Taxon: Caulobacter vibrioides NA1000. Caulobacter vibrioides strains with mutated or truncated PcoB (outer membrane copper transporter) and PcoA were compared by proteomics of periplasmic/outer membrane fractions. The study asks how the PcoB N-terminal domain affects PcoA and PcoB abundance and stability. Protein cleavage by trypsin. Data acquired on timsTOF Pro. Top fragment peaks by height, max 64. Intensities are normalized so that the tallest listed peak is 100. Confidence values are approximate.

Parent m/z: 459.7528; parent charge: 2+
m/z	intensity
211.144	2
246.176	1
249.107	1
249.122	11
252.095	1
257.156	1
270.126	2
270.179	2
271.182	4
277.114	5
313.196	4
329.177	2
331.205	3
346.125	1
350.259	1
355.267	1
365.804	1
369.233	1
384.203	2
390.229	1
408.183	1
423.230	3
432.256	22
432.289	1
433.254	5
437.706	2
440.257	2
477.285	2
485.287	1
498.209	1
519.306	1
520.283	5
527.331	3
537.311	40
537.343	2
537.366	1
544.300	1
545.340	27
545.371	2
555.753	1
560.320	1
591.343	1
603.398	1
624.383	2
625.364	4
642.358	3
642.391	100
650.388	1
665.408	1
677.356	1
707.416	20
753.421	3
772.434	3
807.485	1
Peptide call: FEPLTGVR
Match confidence: 0.98
Chemical formula: C42H67N11O12; Error: -6.5 ppm; Matched intensity: 60%; Backbone bonds with an ion: 4 of 7; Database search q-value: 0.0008
Explained peaks: 211.144 int. PL; 249.122 a2; 257.156 y2-NH3; 277.114 b2; 313.196 y3-H2O; 331.205 y3; 432.256 y4; 527.331 y5-H2O; 545.340 y5; 624.383 y6-H2O; 625.364 y6-NH3; 642.391 y6; 753.421 y7-H2O